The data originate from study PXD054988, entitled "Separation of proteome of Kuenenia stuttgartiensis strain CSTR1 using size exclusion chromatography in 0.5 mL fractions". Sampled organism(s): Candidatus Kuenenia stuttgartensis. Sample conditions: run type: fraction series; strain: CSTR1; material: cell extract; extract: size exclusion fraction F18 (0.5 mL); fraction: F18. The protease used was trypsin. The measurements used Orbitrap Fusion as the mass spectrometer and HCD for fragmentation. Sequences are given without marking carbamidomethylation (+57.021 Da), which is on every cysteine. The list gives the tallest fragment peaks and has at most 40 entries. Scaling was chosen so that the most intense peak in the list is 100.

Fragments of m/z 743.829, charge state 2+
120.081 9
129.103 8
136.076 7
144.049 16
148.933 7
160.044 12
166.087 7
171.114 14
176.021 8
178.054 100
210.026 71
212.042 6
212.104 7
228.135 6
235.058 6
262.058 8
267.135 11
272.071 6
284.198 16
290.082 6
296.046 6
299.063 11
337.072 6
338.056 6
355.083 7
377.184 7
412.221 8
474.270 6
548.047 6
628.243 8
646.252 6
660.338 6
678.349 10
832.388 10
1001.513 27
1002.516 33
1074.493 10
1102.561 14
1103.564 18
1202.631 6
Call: ECLNEYPSVQTF
Probability correct: 90%
Other contenders: none in contention
Modifications: only the fixed ones
Theoretical neutral mass: 1485.6446 Da
Backbone bonds with an ion: 5 of 11
From protein: Phosphoenolpyruvate carboxylase (ppcA, Q1PXR4)
Specificity: one end was not made by the enzyme
Stretches of unproven order: E1-C2, L3-E5, P7-Q10
Annotation: y2 (267.14) | y6 (678.35) | imm. F (120.08) | b5-H2O (628.24) | y1 (166.09) | imm. Y (136.08) | y3-H2O (377.18) | b2-H2O (272.07) | b2 (290.08) | y6-H2O (660.34) | b5 (646.25)